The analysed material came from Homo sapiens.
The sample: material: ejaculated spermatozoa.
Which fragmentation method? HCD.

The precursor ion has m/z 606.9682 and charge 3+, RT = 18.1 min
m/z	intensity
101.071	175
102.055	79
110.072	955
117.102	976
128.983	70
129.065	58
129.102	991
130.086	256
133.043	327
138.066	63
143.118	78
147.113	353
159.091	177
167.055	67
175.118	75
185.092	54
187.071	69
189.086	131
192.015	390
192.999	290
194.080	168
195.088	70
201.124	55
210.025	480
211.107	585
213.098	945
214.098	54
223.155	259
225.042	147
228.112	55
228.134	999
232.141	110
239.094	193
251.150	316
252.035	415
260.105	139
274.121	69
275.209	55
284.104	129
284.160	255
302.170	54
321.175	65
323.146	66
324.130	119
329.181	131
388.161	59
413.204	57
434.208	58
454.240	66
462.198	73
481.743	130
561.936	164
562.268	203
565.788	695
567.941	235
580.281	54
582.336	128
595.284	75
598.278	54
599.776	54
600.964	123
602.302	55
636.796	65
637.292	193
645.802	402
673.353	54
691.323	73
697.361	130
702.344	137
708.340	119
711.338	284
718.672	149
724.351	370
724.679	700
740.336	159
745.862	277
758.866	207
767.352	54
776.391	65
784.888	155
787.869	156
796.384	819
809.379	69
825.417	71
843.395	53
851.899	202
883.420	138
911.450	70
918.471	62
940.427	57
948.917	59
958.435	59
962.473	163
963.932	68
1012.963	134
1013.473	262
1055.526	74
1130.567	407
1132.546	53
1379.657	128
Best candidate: VQTSLC[+57.0215]PAHQDKLQHG (99%)
Modified residues: carbamidomethylation on C6 | Monoisotopic mass: 1817.8843 Da | Explained intensity: 43% | Backbone bonds with an ion: 11 of 15 | Protein's organism: Homo sapiens | Observed mass: 1817.883 Da | Residues the ladder does not order: V1-Q2, P7-A8, L13-Q14, H15-G16
Assigned peaks:
213.098  y2 +HG
454.240  y4 +LQ
582.336  y5 +K
697.361  y6 +D
825.417  y7 +Q
962.473  y8 +H
481.743  y8 2+
1130.567  y10 +PA
565.788  y10 2+
645.802  y11 2+ +C[+57.0215]
702.344  y12 2+ +L
745.862  y13 2+ +S
796.384  y14 2+ +T
228.134  b2 +VQ
329.181  b3 +T
195.088  y2-H2O
323.146  y3-H2O
324.130  y3-NH3
636.796  y11-H2O 2+
637.292  y11-NH3 2+
787.869  y14-NH3 2+
851.899  y15-NH3 2+
211.107  b2-NH3
600.964  prec-H2O 3+
284.160  TSL-H2O internal
302.170  TSL internal
462.198  TSLC[+57.0215] internal
101.071  immonium Q
110.072  immonium H
133.043  immonium C(cam)